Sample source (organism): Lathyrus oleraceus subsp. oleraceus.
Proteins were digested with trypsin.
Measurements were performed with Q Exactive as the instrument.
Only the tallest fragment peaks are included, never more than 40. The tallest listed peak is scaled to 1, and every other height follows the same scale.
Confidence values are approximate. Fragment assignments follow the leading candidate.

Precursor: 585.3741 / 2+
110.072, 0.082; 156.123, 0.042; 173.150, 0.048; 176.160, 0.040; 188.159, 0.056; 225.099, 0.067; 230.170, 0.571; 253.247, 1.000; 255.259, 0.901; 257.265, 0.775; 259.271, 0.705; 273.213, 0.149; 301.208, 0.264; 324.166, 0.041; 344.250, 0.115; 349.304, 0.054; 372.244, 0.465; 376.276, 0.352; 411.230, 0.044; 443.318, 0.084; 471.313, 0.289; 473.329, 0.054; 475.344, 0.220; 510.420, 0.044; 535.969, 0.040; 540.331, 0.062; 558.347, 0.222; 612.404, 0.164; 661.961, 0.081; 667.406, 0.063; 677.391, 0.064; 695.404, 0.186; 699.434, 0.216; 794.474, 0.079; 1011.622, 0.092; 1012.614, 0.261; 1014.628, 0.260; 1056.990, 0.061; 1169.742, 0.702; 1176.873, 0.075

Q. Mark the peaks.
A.
mz,ion
1169.742,prec
230.170,intact tag
372.244,b2
376.276,y1
471.313,b3
301.208,b1
558.347,b4
475.344,y2
699.434,y4
695.404,b5
612.404,y3
273.213,a1
344.250,a2
443.318,a3
110.072,imm H
794.474,b6
677.391,b5-H2O
667.406,a5
540.331,b4-H2O
324.166,internal VSH

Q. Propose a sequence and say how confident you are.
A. {"(+229.16)-AAVSHVK(+229.16)": "99%"}

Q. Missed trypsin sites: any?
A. No.

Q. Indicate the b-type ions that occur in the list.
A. b1, b2, b3, b4, b5 and b6.

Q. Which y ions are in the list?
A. y1, y2, y3 and y4.

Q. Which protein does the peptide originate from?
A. Cupin type-1 domain-containing protein (KIW84_061704, A0A9D4W4Y0, Pisum sativum), residues 526 to 532.